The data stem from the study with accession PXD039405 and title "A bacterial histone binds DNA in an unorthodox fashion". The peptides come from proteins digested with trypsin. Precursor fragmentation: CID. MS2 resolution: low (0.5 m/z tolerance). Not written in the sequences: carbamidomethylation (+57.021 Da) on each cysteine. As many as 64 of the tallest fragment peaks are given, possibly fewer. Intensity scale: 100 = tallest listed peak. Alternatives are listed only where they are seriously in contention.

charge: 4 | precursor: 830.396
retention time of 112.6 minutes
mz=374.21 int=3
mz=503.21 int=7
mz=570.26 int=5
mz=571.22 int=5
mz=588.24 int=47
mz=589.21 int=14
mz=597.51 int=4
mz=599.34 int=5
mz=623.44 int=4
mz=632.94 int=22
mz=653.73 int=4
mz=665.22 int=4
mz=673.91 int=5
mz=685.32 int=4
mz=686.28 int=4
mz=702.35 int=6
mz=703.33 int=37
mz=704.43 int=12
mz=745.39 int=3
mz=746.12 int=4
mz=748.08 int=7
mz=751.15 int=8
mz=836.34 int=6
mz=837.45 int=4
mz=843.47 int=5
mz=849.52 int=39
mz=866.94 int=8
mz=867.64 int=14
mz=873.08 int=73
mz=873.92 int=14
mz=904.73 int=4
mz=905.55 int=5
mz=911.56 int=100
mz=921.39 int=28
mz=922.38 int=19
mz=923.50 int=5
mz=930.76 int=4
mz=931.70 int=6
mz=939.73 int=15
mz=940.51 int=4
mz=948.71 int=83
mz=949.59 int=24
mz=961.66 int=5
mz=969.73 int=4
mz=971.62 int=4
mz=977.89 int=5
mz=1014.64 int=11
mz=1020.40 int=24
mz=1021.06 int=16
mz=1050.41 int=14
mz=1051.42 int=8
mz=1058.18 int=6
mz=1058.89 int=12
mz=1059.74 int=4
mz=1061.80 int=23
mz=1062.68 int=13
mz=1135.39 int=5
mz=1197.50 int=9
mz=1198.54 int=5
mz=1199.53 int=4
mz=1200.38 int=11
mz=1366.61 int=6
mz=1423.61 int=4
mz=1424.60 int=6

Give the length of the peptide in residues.
It contains 28 residues.

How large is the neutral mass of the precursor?
3317.555 Da = 4 × (m/z − 1.00728).

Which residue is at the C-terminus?
Lysine, i.e. K.

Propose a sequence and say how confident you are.
1. HYAEALNEHKLEPISYPEFEFADPTENK, 0.99

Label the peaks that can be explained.
b16++ 948.71
y5+ 588.24
b21+++ 849.52
y6+ 703.33
y8+ 921.39
b26+++ 1020.40
b16+++ 632.94
y8+ 13C 922.38
y9+ 1050.41
y5+ 13C 589.21
y6+ 13C 704.43
y10+ 1197.50
b15++ 866.94
y9+ 13C 1051.42
y5-H2O+ 570.26
y10+ 13C 1198.54
y10++ 599.34
y12+ 1423.61

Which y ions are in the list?
y5, y6, y8, y9, y10 and y12.

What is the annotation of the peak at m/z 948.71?
The peak at m/z 948.71 is the ion b16++, which here means the first 16 residues (HYAEALNEHKLEPISY), charge 2+.

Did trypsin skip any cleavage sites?
n = 1; after K10.

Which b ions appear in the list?
b15, b16, b21 and b26.